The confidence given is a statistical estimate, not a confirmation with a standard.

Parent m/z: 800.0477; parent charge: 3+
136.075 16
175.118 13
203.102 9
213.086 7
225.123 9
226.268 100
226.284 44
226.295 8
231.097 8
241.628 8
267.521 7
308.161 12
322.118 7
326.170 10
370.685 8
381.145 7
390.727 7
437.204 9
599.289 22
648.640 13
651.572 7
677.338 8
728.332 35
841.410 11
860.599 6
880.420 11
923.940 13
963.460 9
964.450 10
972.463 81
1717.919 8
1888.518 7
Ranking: {"(pyro)-QLTEPSGNRLDAYEIEASHER": "90%"}
Modified residues: cyclisation to pyroglutamate on the N-terminus
Molecular formula: C101H156N30O38
Theoretical neutral mass: 2397.1197 Da
Precursor error: +0.7 ppm
Bond coverage: 9 of 20
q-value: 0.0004
Species: Chlamydomonas reinhardtii
Precursor neutral mass: 2397.121 Da
Residues whose order the peaks leave open: Q1-L2, G7-E14, A17-E20
Peak assignments: 136.075 = immonium Y; 175.118 = y1; 203.102 = internal-TE-CO; 213.086 = internal-TE-H2O; 225.123 = b2; 231.097 = internal-TE; 308.161 = b3-H2O; 326.170 = b3; 437.204 = b4-H2O; 599.289 = y5; 728.332 = y6; 841.410 = y7; 880.420 = y15++; 923.940 = y16++; 963.460 = y17-H2O++; 972.463 = y17++

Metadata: Organisms in this study: Synechocystis sp. PCC 6803 and Chlamydomonas reinhardtii. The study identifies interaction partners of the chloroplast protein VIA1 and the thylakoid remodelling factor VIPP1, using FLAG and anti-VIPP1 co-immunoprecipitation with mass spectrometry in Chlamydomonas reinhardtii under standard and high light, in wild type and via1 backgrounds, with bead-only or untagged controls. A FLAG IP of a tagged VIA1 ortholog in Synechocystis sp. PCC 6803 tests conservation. Sample conditions: extract: co-immunoprecipitation eluate, in-gel trypsin digest. The proteins were cleaved with trypsin. Method used for fragmentation: HCD.